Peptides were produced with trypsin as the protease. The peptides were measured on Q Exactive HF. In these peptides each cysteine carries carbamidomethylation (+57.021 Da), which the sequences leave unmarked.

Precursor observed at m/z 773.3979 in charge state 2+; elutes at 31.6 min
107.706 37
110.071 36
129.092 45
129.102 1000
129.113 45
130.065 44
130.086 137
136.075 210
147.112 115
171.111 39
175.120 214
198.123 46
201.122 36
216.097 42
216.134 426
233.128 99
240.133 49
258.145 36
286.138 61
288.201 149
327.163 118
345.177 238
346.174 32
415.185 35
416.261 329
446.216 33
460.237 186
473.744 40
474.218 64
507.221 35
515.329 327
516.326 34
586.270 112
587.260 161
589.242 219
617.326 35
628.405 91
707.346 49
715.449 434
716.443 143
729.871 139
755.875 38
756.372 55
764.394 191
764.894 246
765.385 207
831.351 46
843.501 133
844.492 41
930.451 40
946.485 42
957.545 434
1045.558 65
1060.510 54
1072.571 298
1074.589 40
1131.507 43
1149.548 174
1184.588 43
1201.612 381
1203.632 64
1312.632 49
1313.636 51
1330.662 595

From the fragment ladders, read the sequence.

Precursor at m/z 773.3979 and 2+, hence neutral mass 1544.781 Da.

Start at 19.018 (water plus a proton) and follow the y series from the C-terminus:
y1 175.120: +156.102 = R
y2 288.201: +113.081 = L/I
y3 416.261: +128.060 = Q
y4 515.329: +99.068 = V
y5 628.405: +113.076 = L/I
y6 715.449: +87.044 = S
y7 843.501: +128.052 = Q
y8 957.545: +114.044 = N
y9 1072.571: +115.026 = D
y10 1201.612: +129.041 = E
y11 1330.662: +129.050 = E
From the last y ion to the intact peptide (MH+): 215.13 = possibly K + S (order not shown)

In the b series, reading runs from the N-terminus and begins at a proton (1.007):
b2 216.134: +215.127 = possibly K + S (order not shown)
b3 345.177: +129.043 = E
b4 474.218: +129.041 = E
b5 589.242: +115.024 = D
b7 831.351: +242.109 = possibly E + L/I, or N + Q (order not shown)

That gives (215.127 Da)EEDNQSLVQLR; these steps do not settle the rest. Any L could be I.

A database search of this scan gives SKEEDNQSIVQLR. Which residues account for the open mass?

SK weighs 215.127, for the gap of 215.127.
Total: 1544.779 Da calculated, 1544.781 Da from the precursor.

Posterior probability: 0.99
Explained peaks: 1330.66 is y(11) | 715.45 is y(6) | 957.55 is y(8) | 216.13 is b(2) | 1201.61 is y(10) | 416.26 is y(3) | 515.33 is y(4) | 1072.57 is y(9) | 764.89 is prec-NH3++ | 345.18 is b(3) | 589.24 is b(5) | 175.12 is y(1) | 764.39 is prec-H2O++ | 288.20 is y(2) | 729.87 is y(12)++ | 843.50 is y(7) | 327.16 is b(3)-H2O | 628.41 is y(5) | 474.22 is b(4) | 1313.64 is y(11)-NH3 | 1312.63 is y(11)-H2O | 240.13 is internal KE-H2O | 198.12 is b(2)-H2O | 831.35 is b(7) | 129.11 is imm. R | 1184.59 is y(10)-NH3 | 216.10 is internal QS | 201.12 is internal SI | 258.15 is internal KE | 507.22 is b(9)-H2O++